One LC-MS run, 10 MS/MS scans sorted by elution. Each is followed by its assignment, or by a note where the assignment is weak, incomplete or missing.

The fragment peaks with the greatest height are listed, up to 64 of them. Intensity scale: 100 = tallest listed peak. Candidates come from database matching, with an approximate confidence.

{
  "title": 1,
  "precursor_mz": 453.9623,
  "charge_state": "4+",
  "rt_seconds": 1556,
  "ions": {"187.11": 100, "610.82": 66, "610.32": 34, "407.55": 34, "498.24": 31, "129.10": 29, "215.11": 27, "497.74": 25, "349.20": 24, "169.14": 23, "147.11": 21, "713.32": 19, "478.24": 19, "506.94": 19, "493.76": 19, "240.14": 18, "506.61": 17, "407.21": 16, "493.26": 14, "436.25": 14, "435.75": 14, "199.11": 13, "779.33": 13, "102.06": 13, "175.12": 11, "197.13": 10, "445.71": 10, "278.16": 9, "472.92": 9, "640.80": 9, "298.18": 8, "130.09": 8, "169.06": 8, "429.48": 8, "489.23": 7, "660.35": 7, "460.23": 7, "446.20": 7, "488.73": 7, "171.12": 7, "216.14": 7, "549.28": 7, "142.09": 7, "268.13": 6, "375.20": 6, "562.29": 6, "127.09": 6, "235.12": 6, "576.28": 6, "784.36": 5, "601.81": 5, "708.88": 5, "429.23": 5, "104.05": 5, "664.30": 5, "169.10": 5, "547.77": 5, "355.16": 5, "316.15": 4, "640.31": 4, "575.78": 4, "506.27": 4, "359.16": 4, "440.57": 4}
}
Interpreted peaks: no assignments
First choice: none found

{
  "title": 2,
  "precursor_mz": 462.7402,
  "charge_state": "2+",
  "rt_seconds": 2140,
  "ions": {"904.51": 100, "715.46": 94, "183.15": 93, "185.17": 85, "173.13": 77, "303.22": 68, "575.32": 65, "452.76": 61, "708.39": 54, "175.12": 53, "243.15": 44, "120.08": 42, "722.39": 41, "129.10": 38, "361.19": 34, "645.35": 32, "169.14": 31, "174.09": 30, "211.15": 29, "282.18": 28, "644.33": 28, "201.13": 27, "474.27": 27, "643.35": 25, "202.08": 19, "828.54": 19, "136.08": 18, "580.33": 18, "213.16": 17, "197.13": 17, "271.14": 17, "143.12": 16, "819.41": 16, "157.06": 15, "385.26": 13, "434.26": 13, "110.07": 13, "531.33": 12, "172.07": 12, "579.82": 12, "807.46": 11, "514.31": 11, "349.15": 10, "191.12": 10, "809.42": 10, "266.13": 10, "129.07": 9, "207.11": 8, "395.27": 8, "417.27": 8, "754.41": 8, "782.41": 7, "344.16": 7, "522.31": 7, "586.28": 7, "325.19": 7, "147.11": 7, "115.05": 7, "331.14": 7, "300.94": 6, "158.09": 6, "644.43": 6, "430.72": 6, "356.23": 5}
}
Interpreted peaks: no assignments
First choice: unidentified

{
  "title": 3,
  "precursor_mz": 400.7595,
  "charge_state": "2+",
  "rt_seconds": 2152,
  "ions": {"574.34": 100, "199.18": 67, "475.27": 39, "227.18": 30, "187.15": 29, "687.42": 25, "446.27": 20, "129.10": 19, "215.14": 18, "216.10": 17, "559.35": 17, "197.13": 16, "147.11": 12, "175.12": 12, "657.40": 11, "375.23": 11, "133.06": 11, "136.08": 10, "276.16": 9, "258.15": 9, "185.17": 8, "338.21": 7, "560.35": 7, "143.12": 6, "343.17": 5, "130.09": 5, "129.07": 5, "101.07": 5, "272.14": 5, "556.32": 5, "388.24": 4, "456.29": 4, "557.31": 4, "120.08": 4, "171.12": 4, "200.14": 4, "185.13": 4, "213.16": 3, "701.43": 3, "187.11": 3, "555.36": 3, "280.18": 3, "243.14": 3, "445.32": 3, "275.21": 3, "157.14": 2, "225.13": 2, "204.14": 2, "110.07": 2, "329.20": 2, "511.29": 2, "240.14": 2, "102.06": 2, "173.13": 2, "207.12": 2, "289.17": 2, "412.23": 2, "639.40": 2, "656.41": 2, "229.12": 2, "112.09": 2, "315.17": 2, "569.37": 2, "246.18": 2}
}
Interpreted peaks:
y1 175.12
y2 289.17
y3 388.24
y4 475.27
y5 574.34
y6 687.42
b2 227.18
y2-NH3 272.14
y5-NH3 557.31
a2 199.18
int. LV-CO 185.17
int. VS 187.11
int. LV 213.16
R-NH3 immonium 112.09
First choice: ILVSVNR, 98%
Explained intensity: 48%; Protein match: Fatty acid-binding protein DegV (CKN69_04640, A0A7Z8D1B2)

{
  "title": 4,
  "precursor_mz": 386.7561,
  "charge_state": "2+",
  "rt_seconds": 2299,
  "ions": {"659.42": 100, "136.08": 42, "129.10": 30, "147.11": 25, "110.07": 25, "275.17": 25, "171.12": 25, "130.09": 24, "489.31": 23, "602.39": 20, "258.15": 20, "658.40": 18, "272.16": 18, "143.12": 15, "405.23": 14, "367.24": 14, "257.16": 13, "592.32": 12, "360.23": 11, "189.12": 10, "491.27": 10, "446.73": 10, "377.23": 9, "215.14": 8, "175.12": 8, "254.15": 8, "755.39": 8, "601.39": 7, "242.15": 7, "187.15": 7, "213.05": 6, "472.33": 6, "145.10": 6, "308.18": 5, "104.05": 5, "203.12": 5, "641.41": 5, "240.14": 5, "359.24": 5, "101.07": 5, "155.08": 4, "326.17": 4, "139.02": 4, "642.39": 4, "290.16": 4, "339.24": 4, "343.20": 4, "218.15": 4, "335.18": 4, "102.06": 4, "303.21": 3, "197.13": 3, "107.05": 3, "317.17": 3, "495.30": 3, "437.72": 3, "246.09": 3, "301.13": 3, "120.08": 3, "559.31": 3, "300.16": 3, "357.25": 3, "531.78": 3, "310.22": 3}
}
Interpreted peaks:
y1 147.11
y2 275.17
y4 489.31
y5 602.39
y6 659.42
b2 171.12
y1-H2O 129.10
y1-NH3 130.09
y2-H2O 257.16
y2-NH3 258.15
y6-H2O 641.41
y6-NH3 642.39
b4-H2O 367.24
a2 143.12
int. LT-CO 187.15
int. LT-H2O 197.13
int. LT 215.14
int. IQ 242.15
int. GLT-H2O 254.15
int. GLT 272.16
int. TIQ 343.20
Q immonium 101.07
First choice: IGLTIQK, 85%; alternatively none of these, 15%
Explained intensity: 57%

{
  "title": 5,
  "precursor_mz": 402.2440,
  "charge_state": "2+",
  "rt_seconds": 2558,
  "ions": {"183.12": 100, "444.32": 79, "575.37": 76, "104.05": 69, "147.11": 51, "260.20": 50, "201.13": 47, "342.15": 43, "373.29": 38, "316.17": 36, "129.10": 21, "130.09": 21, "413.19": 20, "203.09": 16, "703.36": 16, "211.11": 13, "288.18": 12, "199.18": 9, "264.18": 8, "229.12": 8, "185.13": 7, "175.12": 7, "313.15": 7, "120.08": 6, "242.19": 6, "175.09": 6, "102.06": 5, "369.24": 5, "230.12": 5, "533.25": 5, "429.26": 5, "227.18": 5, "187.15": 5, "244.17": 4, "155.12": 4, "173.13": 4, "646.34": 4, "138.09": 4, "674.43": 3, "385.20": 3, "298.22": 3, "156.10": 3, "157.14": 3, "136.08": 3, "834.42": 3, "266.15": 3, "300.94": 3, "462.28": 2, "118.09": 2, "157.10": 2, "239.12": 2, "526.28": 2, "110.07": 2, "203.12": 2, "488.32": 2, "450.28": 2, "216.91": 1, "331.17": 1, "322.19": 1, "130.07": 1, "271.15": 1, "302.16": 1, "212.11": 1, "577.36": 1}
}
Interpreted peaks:
y1 147.11
y2 260.20
y3 373.29
y4 444.32
y5 575.37
y5(2+) 288.18
y6 674.43
b2 229.12
y1-H2O 129.10
y1-NH3 130.09
y2-H2O 242.19
b2-H2O 211.11
b3-H2O 342.15
b4-H2O 413.19
b5-H2O 526.28
a1 102.06
a2 201.13
int. AL-CO 157.14
int. MA-CO 175.09
int. AL 185.13
int. LI-CO 199.18
int. MA 203.09
int. LI 227.18
int. ALI 298.22
int. VMA 302.16
int. MAL 316.17
int. MALI 429.26
M immonium 104.05
First choice: EVMALIK, 98%
Explained intensity: 74%; Protein match: Aspartate carbamoyltransferase (pyrB, A0A2R8A043)

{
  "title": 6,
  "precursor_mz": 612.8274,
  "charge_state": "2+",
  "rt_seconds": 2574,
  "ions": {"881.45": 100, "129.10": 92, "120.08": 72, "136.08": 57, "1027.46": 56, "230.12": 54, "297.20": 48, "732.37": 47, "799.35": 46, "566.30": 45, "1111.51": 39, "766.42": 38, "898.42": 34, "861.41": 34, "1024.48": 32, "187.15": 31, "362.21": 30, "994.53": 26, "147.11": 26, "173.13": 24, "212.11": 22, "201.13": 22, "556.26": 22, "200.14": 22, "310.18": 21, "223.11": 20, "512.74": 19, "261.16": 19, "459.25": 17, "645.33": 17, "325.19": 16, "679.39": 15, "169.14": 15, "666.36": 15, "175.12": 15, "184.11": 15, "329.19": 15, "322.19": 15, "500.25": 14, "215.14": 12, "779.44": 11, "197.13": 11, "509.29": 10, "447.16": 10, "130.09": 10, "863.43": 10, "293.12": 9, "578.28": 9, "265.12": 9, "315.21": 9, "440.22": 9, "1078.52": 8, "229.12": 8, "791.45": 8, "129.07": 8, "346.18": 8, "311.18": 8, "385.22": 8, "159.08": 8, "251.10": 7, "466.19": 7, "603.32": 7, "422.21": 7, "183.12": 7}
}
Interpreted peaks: no assignments
First choice: no peptide assigned

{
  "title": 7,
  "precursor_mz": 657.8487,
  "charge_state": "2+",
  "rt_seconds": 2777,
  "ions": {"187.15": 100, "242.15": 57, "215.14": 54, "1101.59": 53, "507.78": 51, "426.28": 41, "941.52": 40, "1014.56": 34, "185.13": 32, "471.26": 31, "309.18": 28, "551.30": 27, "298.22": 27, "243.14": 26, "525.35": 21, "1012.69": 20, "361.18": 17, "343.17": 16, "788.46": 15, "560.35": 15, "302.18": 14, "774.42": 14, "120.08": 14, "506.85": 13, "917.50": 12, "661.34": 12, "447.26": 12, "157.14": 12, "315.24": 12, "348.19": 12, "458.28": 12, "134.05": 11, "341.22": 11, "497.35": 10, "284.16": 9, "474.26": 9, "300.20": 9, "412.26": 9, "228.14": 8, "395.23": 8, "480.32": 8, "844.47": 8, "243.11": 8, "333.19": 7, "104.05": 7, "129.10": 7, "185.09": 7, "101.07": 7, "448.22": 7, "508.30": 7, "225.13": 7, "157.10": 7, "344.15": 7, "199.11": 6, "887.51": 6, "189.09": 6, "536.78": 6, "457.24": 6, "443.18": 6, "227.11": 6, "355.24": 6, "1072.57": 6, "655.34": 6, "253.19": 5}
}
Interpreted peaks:
y4 458.28
y8 844.47
y9 941.52
y9(2+) 471.26
y10(2+) 536.78
b2 243.14
b2-H2O 225.13
a2 215.14
M immonium 104.05
First choice: ELMPGESLPSVR, 75%; alternatively none of these, 25%
Probably co-isolated: TISPEEVIVSGGK [z=2] - b3 302.18, y4 348.19, y5 447.26, y6 560.35, y8 788.46, y9 917.50, y10 1014.56, y11 1101.59

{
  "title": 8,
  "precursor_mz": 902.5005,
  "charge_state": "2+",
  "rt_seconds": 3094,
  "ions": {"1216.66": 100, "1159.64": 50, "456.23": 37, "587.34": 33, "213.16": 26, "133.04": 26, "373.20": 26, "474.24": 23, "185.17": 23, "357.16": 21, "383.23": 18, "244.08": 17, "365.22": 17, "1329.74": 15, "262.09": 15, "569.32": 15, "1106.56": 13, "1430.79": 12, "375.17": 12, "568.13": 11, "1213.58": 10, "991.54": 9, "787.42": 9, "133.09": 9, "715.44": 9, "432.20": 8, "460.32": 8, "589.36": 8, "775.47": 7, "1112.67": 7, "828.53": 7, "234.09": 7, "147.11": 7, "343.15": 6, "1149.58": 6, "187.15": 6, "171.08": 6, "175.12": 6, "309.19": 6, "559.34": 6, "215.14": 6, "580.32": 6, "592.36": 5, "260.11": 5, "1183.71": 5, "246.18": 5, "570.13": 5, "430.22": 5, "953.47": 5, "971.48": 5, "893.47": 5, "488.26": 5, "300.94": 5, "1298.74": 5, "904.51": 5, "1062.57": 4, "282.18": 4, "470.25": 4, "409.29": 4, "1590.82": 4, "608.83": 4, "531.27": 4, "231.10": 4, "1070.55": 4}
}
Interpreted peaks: no assignments
First choice: no confident match

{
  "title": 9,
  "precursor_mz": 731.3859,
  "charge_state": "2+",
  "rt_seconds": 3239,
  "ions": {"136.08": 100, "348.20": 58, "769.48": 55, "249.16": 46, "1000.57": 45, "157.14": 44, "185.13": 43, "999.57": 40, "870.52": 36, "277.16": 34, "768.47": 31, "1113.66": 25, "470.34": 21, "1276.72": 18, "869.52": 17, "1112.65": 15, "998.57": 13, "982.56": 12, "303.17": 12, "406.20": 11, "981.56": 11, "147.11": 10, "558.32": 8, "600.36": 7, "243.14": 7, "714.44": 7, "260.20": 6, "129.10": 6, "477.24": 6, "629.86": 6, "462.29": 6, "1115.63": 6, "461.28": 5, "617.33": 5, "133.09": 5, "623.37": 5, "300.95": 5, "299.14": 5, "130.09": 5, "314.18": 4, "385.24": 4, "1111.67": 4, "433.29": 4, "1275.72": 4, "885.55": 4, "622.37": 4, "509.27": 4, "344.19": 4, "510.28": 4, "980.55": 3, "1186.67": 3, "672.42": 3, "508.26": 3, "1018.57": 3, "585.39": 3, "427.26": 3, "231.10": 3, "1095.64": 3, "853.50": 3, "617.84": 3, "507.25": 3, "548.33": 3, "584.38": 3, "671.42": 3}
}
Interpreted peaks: no assignments
First choice: no reliable match

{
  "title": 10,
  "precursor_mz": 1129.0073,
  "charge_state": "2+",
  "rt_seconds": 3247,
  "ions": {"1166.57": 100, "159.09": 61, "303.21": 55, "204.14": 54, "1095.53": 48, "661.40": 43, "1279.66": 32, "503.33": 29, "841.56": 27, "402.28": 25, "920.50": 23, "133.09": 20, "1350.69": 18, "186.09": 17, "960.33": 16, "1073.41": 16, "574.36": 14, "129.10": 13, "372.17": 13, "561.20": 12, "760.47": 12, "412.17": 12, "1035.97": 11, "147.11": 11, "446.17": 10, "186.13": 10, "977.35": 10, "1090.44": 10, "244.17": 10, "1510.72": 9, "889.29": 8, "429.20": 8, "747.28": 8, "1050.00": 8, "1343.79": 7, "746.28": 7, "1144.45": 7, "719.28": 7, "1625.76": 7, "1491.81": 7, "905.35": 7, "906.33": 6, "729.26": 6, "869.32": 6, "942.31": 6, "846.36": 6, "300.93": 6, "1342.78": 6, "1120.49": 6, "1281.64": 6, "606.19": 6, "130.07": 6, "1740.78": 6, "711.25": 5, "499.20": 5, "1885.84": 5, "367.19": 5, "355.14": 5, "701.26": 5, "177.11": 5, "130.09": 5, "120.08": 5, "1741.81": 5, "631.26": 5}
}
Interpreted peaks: no assignments
First choice: none found

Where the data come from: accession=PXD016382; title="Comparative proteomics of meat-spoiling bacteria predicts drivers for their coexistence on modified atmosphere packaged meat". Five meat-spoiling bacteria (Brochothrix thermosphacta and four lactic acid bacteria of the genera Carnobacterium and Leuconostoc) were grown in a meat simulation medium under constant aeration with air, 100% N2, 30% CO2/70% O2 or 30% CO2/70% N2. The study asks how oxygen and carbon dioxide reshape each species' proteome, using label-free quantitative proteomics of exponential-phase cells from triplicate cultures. Sample conditions: material: bacterial cells; medium: meat simulation medium; time: exponential growth phase. Protease for the digest: trypsin. Tandem mass spectra were obtained on Q Exactive HF-X by means of HCD fragmentation.